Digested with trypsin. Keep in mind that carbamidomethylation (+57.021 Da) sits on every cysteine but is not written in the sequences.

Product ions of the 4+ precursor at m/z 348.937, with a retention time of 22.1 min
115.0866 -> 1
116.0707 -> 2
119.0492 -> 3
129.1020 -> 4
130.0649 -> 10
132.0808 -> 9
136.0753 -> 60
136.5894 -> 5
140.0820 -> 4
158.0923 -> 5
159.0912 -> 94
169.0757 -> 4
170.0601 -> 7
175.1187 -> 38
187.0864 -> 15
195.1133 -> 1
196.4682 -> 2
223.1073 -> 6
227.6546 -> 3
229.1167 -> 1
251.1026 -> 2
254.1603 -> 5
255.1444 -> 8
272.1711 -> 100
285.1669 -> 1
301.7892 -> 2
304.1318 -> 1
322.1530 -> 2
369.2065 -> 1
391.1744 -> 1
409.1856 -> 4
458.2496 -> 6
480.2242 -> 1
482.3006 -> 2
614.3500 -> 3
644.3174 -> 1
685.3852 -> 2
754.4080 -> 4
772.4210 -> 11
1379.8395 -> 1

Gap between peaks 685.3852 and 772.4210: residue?
Taking the difference yields 87.0358, in agreement with serine (S), residue mass 87.0320.

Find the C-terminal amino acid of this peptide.
R, that is, arginine.

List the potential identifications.
KKELDASYWPR (99%)

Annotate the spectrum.
175.12 -> y(1), 272.17 -> y(2), 136.59 -> y(2) 2+, 458.25 -> y(3), 129.10 -> b(2) 2+, 614.35 -> b(5), 685.39 -> b(6), 772.42 -> b(7), 158.09 -> y(1)-NH3, 254.16 -> y(2)-H2O, 255.14 -> y(2)-NH3, 482.30 -> b(4)-NH3, 754.41 -> b(7)-H2O, 223.11 -> int SY-CO, 229.12 -> int LD, 251.10 -> int SY, 136.08 -> immonium Y, 159.09 -> immonium W

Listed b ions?
b2, b5, b6 and b7.

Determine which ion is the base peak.
m/z 272.1711 is labelled y(2), which refers to the last 2 residues (PR), charge 1+.